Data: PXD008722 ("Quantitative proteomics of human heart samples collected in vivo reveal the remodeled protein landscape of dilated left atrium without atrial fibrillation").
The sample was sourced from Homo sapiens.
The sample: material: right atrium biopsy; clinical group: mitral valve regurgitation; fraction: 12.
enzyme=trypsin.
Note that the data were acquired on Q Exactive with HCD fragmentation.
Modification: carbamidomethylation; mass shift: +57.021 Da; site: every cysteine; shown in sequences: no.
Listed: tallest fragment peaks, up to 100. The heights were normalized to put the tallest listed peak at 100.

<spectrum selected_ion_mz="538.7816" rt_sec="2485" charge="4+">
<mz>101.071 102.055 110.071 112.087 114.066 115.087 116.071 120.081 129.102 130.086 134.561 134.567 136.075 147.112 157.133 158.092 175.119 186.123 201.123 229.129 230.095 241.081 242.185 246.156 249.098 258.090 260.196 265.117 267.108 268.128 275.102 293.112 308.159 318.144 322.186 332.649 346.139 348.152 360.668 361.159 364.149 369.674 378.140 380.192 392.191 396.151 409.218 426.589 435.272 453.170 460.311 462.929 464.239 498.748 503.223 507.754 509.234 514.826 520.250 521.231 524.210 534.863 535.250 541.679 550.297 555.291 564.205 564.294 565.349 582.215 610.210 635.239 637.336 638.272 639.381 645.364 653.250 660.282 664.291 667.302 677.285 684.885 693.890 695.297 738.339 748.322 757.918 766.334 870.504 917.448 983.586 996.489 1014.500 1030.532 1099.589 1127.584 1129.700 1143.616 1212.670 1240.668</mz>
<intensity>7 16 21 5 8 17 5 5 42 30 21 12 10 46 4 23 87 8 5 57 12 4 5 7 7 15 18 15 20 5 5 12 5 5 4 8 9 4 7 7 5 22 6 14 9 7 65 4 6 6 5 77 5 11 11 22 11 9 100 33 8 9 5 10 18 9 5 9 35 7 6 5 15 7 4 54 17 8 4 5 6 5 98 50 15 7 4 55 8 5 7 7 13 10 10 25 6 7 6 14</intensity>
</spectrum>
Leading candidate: LEHEEGAPCTAIREVSLLK [very high]
Mods: only the fixed ones | Precursor mass error: -1.0 ppm | Intensity explained: 42% | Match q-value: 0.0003 | Observed mass: 2151.097 Da
Fragment assignments: 102.055: imm E; 110.071: imm H; 112.087: imm R-NH3; 129.102: y1-H2O; 130.086: y1-NH3; 147.112: y1; 242.185: y2-H2O; 260.196: y2; 348.152: b6(2+); 378.140: EHE-H2O internal; 380.192: b3; 396.151: EHE internal; 453.170: HEEG internal; 460.311: y4; 462.929: y12(3+); 509.234: b4; 514.826: y9(2+); 565.349: y10(2+); 637.336: y17(3+); 638.272: b5; 645.364: y11(2+); 667.302: a6; 677.285: b6-H2O; 684.885: y12-H2O(2+); 693.890: y12(2+); 695.297: b6; 738.339: a7; 748.322: b7-H2O; 757.918: y14(2+); 766.334: b7; 1129.700: y10